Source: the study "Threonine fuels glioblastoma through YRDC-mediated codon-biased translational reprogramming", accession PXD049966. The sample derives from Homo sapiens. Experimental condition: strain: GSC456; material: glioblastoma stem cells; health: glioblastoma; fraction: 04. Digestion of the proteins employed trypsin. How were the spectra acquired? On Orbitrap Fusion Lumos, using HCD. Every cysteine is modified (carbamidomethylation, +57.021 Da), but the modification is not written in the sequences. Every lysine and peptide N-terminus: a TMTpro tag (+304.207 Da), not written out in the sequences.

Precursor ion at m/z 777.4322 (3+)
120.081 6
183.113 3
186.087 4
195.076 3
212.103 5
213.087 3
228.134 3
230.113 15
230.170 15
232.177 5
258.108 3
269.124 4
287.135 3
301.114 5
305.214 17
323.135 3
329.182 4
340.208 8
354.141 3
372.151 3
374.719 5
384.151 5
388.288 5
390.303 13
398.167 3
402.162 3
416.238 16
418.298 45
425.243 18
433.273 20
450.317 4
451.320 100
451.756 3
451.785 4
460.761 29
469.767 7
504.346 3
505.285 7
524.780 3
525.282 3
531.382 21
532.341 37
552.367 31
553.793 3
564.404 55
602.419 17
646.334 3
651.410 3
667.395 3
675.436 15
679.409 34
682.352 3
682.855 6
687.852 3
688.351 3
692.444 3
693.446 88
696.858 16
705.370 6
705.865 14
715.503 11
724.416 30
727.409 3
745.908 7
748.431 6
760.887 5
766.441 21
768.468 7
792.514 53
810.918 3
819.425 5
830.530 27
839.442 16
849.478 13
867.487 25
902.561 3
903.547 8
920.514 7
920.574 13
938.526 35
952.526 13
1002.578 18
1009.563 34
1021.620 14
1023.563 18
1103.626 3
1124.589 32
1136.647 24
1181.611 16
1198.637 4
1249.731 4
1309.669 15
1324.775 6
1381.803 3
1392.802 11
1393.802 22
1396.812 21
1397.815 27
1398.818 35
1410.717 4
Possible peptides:
1. QVFSTAADGQTQVEIK, very high
PTMs: only the fixed ones
Elemental formula: C90[13C]14H170N22[15N]4O33
Monoisotopic mass: 2329.2775 Da
Intensity explained: 53%
From protein: Stress-70 protein, mitochondrial (HSPA9, P38646)
Position in protein: 470-485
Organism: Homo sapiens
Observed mass: 2329.275 Da
Termini: one end was not made by the enzyme
Marked peaks: 120.081 is immonium F | 186.087 is GQ internal | 212.103 is QT-H2O internal | 228.134 is QV internal | 230.113 is QT internal | 258.108 is AAD internal | 269.124 is GQT-H2O internal | 287.135 is GQT internal | 301.114 is DGQ internal | 305.214 is tag ion | 329.182 is TQV internal | 372.151 is ADGQ internal | 402.162 is DGQT internal | 433.273 is b1+ | 451.320 is y1+ | 451.785 is y5-H2O++ | 504.346 is a2+ | 532.341 is b2+ | 564.404 is y2+ | 651.410 is a3+ | 675.436 is y3-H2O+ | 679.409 is b3+ | 693.446 is y3+ | 748.431 is b4-H2O+ | 766.441 is b4+ | 792.514 is y4+ | 849.478 is b5-H2O+ | 867.487 is b5+ | 902.561 is y5-H2O+ | 903.547 is y5-NH3+ | 920.514 is b6-H2O+ | 920.574 is y5+ | 938.526 is b6+ | 1009.563 is b7+ | 1021.620 is y6+ | 1124.589 is b8+ | 1181.611 is b9+ | 1309.669 is b10+ | 1410.717 is b11+